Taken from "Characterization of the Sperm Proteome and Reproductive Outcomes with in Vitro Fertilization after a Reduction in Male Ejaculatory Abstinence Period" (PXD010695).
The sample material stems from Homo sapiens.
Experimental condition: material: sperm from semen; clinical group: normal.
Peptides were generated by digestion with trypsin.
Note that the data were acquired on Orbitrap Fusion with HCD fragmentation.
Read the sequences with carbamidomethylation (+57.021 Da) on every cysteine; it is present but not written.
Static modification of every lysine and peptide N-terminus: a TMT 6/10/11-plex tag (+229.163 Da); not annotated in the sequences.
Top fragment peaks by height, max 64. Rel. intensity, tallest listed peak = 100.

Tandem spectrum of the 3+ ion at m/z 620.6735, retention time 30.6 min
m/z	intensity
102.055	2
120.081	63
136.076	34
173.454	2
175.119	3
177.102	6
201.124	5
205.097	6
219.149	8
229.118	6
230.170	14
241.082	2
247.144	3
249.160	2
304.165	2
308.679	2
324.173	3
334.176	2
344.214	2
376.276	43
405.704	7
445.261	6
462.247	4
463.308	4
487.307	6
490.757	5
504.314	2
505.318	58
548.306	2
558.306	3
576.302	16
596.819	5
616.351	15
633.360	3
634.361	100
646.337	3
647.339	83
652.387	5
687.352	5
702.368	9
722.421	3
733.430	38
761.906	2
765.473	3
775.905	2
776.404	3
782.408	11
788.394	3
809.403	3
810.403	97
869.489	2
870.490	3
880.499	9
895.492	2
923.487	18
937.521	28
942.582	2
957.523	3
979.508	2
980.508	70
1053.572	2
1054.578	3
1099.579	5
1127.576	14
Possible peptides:
- NTMAYIGFVEEK 0.99
Molecular formula: C79[13C]8H136N16[15N]2O24S
Monoisotopic mass: 1858.9905 Da
Error: +4.4 ppm
Matched intensity: 88%
Bond coverage: 11 of 11
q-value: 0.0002
Protein match: PDZ and LIM domain protein 5 (PDLIM5, Q96HC4)
Organism: Homo sapiens
Neutral mass: 1858.999 Da
Order taken from the database: none
Peak labels:
634.361: y3
810.403: b5
647.339: b4
980.508: b7
120.081: F immonium
505.318: y2
376.276: y1
733.430: y4
136.076: Y immonium
937.521: y6
923.487: b6
576.302: b3
616.351: y3-H2O
230.170: tag ion
1127.576: b8
782.408: a5
880.499: y5
219.149: int FV-CO
177.102: int GF-CO
487.307: y2-H2O
445.261: b2
229.118: int VE
205.097: int GF
1099.579: a8
201.124: int VE-CO
247.144: int FV
895.492: a6
308.679: y3-H2O++
334.176: int YIG
548.306: a3
304.165: int GFV
344.214: b1
102.055: E immonium